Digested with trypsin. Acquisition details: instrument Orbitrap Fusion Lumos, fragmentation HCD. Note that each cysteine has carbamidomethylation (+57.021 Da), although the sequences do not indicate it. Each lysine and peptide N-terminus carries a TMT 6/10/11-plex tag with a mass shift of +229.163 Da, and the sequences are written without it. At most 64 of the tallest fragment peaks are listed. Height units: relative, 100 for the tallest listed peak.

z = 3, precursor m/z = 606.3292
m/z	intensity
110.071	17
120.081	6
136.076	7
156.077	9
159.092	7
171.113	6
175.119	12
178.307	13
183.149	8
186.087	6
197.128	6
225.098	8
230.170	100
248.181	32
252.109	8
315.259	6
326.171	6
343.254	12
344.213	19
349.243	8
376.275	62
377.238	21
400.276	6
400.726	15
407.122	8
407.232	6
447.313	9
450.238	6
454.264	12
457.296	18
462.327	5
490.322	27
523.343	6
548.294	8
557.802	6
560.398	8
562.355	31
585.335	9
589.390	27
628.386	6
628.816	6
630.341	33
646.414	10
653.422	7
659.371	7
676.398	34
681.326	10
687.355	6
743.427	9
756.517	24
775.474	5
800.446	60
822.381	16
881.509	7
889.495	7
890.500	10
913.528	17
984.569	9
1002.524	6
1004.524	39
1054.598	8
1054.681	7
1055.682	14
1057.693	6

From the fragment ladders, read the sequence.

The precursor sits at m/z 606.3292 with charge 3+, so the neutral mass is 1815.966 Da.

Here is the y series, read from the C-terminus and starting from water plus a proton (19.018):
y1 376.275: +357.257 = K(+229.16)
y2 562.355: +186.080 = W
y3 676.398: +114.043 = N
Remaining mass between the last y ion and MH+: 1140.58 = residues not identified by this step

b series (read from the N-terminus; start 1.007, a proton):
b1 377.238: +376.231 = F with the terminal +229.16
b2 490.322: +113.084 = L/I
b3 589.390: +99.068 = V
b4 646.414: +57.024 = G
b6 889.495: +243.081 = a gap that fits D + Q, or E + N, or G + W (order open)
b7 1004.524: +115.029 = D

b 1004.524 plus y 676.398 differs from the neutral mass plus two protons by 137.06 = H

So far the sequence reads FLVG[243.081 Da]DHNWK, with masses in place of the unread parts. Each L may be isoleucine.

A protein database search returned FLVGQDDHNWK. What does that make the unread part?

- QD: calculated 243.086, observed 243.081
Its calculated mass is 1815.967 Da, and the precursor gives 1815.966.

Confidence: confident, 99%
Explained peaks: 230.170 (cleaved tag) | 376.275 (y1) | 1004.524 (b7) | 676.398 (y3) | 562.355 (y2) | 490.322 (b2) | 589.390 (b3) | 377.238 (b1) | 110.071 (imm. H) | 646.414 (b4) | 349.243 (a1) | 889.495 (b6) | 659.371 (y3-17) | 159.092 (imm. W) | 407.232 (y4(2+)) | 120.081 (imm. F) | 462.327 (a2)